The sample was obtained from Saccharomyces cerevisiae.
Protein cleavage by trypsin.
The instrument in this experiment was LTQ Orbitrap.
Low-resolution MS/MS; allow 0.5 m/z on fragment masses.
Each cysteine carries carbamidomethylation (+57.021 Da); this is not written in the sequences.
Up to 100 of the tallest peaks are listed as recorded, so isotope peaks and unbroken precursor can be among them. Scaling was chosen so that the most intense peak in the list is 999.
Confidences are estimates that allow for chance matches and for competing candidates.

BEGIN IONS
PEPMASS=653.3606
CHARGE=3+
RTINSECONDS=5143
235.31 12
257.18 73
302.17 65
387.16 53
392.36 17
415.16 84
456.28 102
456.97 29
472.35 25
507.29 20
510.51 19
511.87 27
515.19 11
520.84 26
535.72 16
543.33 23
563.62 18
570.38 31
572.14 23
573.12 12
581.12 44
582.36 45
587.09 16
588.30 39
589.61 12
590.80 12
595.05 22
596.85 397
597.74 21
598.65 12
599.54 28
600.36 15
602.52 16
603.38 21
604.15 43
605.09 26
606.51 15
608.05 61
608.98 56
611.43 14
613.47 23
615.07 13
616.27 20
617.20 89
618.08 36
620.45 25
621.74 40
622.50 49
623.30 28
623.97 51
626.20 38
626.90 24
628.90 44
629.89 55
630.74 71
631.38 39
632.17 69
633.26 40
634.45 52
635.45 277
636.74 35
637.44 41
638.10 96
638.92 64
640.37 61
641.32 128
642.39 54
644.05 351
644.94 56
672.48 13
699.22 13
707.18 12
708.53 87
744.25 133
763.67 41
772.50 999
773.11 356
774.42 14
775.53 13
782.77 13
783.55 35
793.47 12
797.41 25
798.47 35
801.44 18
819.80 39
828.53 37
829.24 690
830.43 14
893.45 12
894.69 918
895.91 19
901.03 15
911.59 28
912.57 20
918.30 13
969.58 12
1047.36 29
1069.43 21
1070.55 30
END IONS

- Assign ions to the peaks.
  y14(2+) 772.50; y16(2+) 894.69; y15(2+) 829.24; y16(3+) 596.85; y11(2+) 644.05; y13(2+) 744.25; y8(2+) 456.28; y12(2+) 708.53; b4 415.16; b3 302.17; y10(2+) 570.38; y8 911.59; y9(2+) 520.84; b5 472.35; b6 543.33; y8 iso1 912.57

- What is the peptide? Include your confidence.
  GLMLGAEFVEPPTEVIKK [99%]

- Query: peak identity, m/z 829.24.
  The ion y15(2+) gives the peak at m/z 829.24; it corresponds to the last 15 residues (LGAEFVEPPTEVIKK), charge 2+.

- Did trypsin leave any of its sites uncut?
  No cut occurred after K17, so the count is 1.

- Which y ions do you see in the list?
  y8, y9, y10, y11, y12, y13, y14, y15 and y16.

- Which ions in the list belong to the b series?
  b3, b4, b5 and b6.